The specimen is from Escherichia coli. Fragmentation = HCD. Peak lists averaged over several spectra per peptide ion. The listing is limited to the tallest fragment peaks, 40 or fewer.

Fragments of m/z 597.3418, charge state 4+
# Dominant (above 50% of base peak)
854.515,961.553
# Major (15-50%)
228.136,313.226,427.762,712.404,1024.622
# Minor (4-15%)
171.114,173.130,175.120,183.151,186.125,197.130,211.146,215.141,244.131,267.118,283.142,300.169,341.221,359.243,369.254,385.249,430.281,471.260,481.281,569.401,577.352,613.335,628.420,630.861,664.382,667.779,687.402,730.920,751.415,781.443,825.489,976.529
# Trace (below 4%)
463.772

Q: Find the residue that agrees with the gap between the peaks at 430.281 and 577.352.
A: The interval measures 147.071 and matches phenylalanine (F), residue mass 147.068.

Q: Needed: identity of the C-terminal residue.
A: Arginine (R)

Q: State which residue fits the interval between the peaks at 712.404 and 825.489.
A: A residue mass of 113.084, that of leucine or isoleucine (L/I), matches the observed gap of 113.085.

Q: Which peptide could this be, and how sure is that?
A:
* AGIKAGDVITSLNGKPISSFAALR (prob. 0.99)

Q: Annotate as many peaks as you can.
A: y1 +R at 175.120 | y3 +AL at 359.243 | y4 +A at 430.281 | y5 +F at 577.352 | y6 +S at 664.382 | y7 +S at 751.415 | y9 +PI at 961.553 | y9(2+) at 481.281 | y12(2+) +NGK at 630.861 | y13(2+) +L at 687.402 | y14(2+) +S at 730.920 | y15(2+) +T at 781.443 | b7 at 613.335 | b8 +V at 712.404 | b9 +I at 825.489 | b10(2+) +T at 463.772 | int GI at 171.114 | int PI-CO at 183.151 | int GK at 186.125 | int IT-H2O at 197.130 | int PI at 211.146 | int IT at 215.141 | int LN at 228.136 | int NGK at 300.169 | int IKA at 313.226

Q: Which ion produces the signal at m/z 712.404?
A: m/z 712.404, ion b8, the first 8 residues (AGIKAGDV), charge 1+.

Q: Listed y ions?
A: y1, y3, y4, y5, y6, y7, y9, y12, y13, y14 and y15.

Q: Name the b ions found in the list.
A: b7, b8, b9 and b10.

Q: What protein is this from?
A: Periplasmic serine endoprotease DegP (degP, P0C0V0), residues 328 to 351.